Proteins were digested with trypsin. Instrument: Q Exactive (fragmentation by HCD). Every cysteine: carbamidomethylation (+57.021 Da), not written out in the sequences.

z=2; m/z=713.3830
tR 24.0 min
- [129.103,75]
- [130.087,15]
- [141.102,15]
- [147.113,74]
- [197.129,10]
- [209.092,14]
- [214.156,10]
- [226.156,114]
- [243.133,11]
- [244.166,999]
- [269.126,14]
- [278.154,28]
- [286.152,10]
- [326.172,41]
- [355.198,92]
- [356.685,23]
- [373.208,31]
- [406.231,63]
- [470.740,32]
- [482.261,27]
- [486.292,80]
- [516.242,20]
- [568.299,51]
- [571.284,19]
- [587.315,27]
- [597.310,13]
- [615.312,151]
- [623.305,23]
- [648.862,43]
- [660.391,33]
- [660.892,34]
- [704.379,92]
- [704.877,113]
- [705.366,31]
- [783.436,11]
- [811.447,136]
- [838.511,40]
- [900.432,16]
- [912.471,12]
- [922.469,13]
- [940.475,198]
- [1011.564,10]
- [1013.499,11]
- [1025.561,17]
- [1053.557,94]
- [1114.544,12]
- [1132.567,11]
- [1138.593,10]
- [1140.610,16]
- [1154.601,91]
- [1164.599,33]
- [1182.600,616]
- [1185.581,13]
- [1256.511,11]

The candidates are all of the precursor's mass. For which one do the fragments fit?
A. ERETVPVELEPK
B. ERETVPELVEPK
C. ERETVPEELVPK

ERETVPVELEPK, candidate A. Counting the matched b and y ions gives 17 for A, 14 for B and 12 for C.

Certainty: high, 99%
Peak assignments: 147.11 (y1+), 244.17 (y2+), 373.21 (y3+), 486.29 (y4+), 811.45 (y7+), 406.23 (y7++), 1011.56 (y9+), 1140.61 (y10+), 648.86 (y11++), 286.15 (b2+), 516.24 (b4+), 615.31 (b5+), 356.69 (b6++), 940.48 (b8+), 470.74 (b8++), 1053.56 (b9+), 1182.60 (b10+), 129.10 (y1-H2O+), 130.09 (y1-NH3+), 226.16 (y2-H2O+), 355.20 (y3-H2O+), 269.13 (b2-NH3+), 922.47 (b8-H2O+), 1164.60 (b10-H2O+), 587.32 (a5+), 1025.56 (a9+), 1154.60 (a10+), 704.38 (prec-H2O++), 704.88 (prec-NH3++), 197.13 (internal-VP), 243.13 (internal-EL), 326.17 (internal-PVE), 568.30 (internal-PVELE)